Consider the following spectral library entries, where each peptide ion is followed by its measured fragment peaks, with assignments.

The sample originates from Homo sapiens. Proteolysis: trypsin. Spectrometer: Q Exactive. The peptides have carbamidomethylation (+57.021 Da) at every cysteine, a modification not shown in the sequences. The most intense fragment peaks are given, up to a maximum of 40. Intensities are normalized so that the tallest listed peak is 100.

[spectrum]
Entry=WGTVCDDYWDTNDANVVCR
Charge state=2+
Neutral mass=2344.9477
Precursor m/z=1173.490
# peak_mz Int. ion
1902.711 29
1627.657 23
1512.636 36 y12
1475.729 19
1431.703 18
1349.587 54 y11
1326.627 17
1255.587 24
1204.586 31
1165.039 28
1163.517 100 y10
1142.500 31
1091.489 29
1048.486 45 y9
1029.423 23
1020.452 22
947.440 24 y8
915.386 16
905.428 22
786.337 17
718.369 29 y6
639.272 33
611.278 21
605.287 24
434.220 27 y3
391.091 16 internal CDD
376.221 16
366.141 20
345.156 33 b3
335.150 21 y2
204.087 76
201.123 15 internal TV
186.076 14
175.119 16 y1
168.066 40
159.092 15 immonium W
138.055 49
129.102 23
126.056 17
110.072 14
Confidence in the match: 0.90

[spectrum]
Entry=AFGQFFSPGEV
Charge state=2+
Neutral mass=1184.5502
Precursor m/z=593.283
# peak_mz Int. ion
506.239 13
488.235 32 y5
470.184 12
404.190 12 b4
401.204 74 y4
383.200 16
371.156 29 internal SPGE
355.076 47
345.171 11
333.157 24 internal FGQ
293.162 17
288.150 14
284.997 15
284.119 63
279.164 10
256.130 11
242.121 15
229.119 32 y2-H2O
219.113 34 b2
199.133 12
191.118 42 a2
187.086 30
186.083 13
185.109 23
183.120 16
175.119 11
166.086 17
159.088 16
157.099 18
155.082 24
141.081 10
136.076 25
130.067 12
129.086 16
126.057 13
120.081 100 immonium F
118.087 47 y1
110.072 25
102.056 32 immonium E
101.072 17 immonium Q
Confidence in the match: 0.99

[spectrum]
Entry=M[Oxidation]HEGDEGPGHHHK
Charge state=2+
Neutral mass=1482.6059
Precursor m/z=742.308
# peak_mz Int. ion
1199.499 56 y11
1181.512 13 y11-H2O
1070.475 49 y10
898.431 22 y8
880.414 15 y8-H2O
769.384 33 y7
733.304 53 p-H2O++
724.284 11
712.366 14 y6
710.311 79 p-CH4SO++
701.306 32
687.781 15
668.786 49 y12++
655.261 20
623.265 12
586.198 12 b5
421.231 27 y3
414.144 22 b3
359.029 11
350.148 15 b3-CH4SO
299.060 12
285.102 56 b2
284.170 43 y2
275.125 17 internal HH
269.107 40
266.162 22 y2-H2O
239.107 32
221.103 40 b2-CH4SO
204.089 29
186.077 24
168.066 18
166.060 12
156.077 21
147.113 16 y1
144.066 19
138.057 46
129.103 12 y1-H2O
126.055 31
112.051 12
110.071 100 immonium H
Confidence in the match: 0.99

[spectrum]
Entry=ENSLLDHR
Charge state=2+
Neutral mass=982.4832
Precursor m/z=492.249
# peak_mz Int. ion
865.410 4
740.405 23 y6
721.347 5
653.373 15 y5
540.289 38 y4
483.243 13 p-H2O++
474.235 5
427.205 22 y3
398.203 5
381.177 12
380.192 6
331.125 6 b3
313.084 10
312.176 100 y2
295.111 13
294.167 5 y2-H2O
285.119 6
279.134 52
268.094 6
244.104 11
227.154 7
226.084 20 b2-H2O
216.098 7 a2
215.133 6
209.056 5
201.122 5 internal SL
199.117 15
187.139 12
181.068 9
175.119 31 y1
173.126 11
166.071 6
157.088 11
147.106 7
136.073 10
130.079 7
129.096 16
120.081 20
110.071 19 immonium H
102.059 15
Confidence in the match: 0.99